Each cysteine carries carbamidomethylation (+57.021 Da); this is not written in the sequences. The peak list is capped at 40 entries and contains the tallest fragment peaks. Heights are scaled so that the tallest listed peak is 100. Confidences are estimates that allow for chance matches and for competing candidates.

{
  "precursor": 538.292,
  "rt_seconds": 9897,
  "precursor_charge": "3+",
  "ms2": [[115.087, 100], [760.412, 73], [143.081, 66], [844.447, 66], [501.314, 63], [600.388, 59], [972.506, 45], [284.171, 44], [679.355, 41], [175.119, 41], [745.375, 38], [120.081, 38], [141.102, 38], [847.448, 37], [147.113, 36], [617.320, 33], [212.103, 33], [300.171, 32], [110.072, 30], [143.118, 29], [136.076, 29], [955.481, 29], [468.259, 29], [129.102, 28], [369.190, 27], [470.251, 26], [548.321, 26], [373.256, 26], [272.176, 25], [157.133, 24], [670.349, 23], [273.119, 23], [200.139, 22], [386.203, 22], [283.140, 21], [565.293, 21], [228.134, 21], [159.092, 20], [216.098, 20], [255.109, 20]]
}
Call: AALGTNLQVQFWHK, confident
Molecular formula: C75H113N21O19
Matched intensity: 56%
Protein match: Deoxyribonuclease-2-alpha (DNASE2, O00115)
Position in protein: 245-258
Organism: Homo sapiens
What each peak is:
110.072	Imm-H
115.087	a2
120.081	Imm-F
129.102	y1-H2O
143.081	b2
147.113	y1
159.092	Imm-W
200.139	int(NL-CO)
216.098	int(TN)
228.134	int(NL)
255.109	int(GTN-H2O)
273.119	int(GTN)
284.171	y2
386.203	int(LGTN)
470.251	y3
617.320	y4
670.349	y11-H2O++
679.355	y11++
745.375	y5
844.447	y6
955.481	y7-NH3
972.506	y7

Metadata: Derived from Homo sapiens. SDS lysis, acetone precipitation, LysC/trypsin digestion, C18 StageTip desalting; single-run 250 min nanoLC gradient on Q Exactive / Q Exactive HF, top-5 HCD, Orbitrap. Sample details: material: cell line; strain: SNU119. Ions fragmented via HCD.